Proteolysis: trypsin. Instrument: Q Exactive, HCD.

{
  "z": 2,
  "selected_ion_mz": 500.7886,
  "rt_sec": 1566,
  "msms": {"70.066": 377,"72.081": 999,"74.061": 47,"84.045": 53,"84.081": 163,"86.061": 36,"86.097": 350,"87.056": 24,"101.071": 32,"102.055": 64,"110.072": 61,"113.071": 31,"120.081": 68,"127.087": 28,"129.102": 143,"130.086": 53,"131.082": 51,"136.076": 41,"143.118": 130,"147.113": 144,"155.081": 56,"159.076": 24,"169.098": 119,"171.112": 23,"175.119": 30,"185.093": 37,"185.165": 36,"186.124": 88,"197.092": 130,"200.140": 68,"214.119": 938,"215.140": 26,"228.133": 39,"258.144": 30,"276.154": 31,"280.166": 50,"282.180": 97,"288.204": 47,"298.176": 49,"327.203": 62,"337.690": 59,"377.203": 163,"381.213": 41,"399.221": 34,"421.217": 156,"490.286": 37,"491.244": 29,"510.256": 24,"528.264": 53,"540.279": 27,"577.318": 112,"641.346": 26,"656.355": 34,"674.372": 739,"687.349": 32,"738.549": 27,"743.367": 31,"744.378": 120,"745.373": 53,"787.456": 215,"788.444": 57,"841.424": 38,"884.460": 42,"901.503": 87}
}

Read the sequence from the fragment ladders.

The neutral mass calculated from the precursor m/z 500.7886 and charge 2+ is 999.563 Da.

y series from the C-terminal end, starting value H2O + H+ (19.018):
y1 147.113: +128.095 = K
y2 276.154: +129.041 = E
y3 377.203: +101.049 = T
y4 490.286: +113.083 = L/I
y5 577.318: +87.032 = S
y6 674.372: +97.054 = P
y7 787.456: +113.084 = L/I
y8 901.503: +114.047 = N
Delta (MH+ - last y): 99.07 = V

We read the b series from the N-terminus, starting from a proton (1.007):
b2 214.119: +213.112 = tentatively G + R, or N + V, order unknown
b3 327.203: +113.084 = L/I

For the matched peptide, VNLPSITEK, the calculated mass is 999.560 Da. The steps do not tell L from I, so the letters chosen there are not shown by the ladders.

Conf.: secure, 99%
Fragment annotation: Imm-P 70.07, Imm-V 72.08, Imm-T 74.06, Imm-E-H2O 84.05, Imm-K-NH3 84.08, Imm-L/I 86.10, Imm-N 87.06, Imm-E 102.06, y1-H2O 129.10, y1-NH3 130.09, y1 147.11, internal PS 185.09, a2 186.12, b2-NH3 197.09, internal NL-CO 200.14, b2 214.12, internal IT 215.14, internal NL 228.13, y2-H2O 258.14, y2 276.15, internal LPS-H2O 280.17, internal LPS 298.18, b3 327.20, y6²⁺ 337.69, y3 377.20, internal PSIT 399.22, y4 490.29, internal PSITE 528.26, y5 577.32, y6 674.37, y7 787.46, y8 901.50